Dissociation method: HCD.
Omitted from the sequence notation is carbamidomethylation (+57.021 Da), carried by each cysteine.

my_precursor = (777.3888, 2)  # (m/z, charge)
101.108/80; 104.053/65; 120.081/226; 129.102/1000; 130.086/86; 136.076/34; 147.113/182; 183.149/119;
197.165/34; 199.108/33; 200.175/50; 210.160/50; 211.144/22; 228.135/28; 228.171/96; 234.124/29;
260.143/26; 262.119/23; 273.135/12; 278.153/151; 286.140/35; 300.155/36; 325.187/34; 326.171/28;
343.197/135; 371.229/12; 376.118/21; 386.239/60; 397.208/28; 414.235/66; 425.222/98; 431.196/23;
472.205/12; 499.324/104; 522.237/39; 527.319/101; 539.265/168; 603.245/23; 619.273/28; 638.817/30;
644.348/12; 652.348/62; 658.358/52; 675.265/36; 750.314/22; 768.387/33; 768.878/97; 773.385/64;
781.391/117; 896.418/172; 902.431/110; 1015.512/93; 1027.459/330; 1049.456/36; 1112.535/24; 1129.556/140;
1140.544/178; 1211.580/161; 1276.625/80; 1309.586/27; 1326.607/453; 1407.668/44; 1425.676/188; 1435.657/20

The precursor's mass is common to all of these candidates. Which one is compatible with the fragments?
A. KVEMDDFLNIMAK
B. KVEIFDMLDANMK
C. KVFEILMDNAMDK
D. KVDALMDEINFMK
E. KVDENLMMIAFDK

Choice D (KVDALMDEINFMK). Matched b and y ions by option: 5 for A, 8 for B, 5 for C, 24 for D and 7 for E.

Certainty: 0.99
Peak identities: y1 (147.11), y2 (278.15), y3 (425.22), y4 (539.27), y5 (652.35), y6 (781.39), y7 (896.42), y8 (1027.46), y9 (1140.54), y10 (1211.58), y11 (1326.61), y12 (1425.68), b2 (228.17), b3 (343.20), b4 (414.24), b5 (527.32), b6 (658.36), b7 (773.39), b8 (902.43), b9 (1015.51), b10 (1129.56), b11 (1276.63), b11++ (638.82), b12 (1407.67), y1-H2O (129.10), y1-NH3 (130.09), y2-H2O (260.14), y4-NH3 (522.24), y11-NH3 (1309.59), b2-H2O (210.16), b2-NH3 (211.14), b3-H2O (325.19), b3-NH3 (326.17), b4-NH3 (397.21), b10-NH3 (1112.54), a1 (101.11), a2 (200.18), a4 (386.24), a5 (499.32), parent-H2O++ (768.39), parent-NH3++ (768.88), int IN (228.14), int NF-CO (234.12), int NF (262.12), int VDA (286.14), int DAL (300.16), int MDE (376.12), int DALM (431.20), int DEIN (472.21), immonium M (104.05), immonium F (120.08)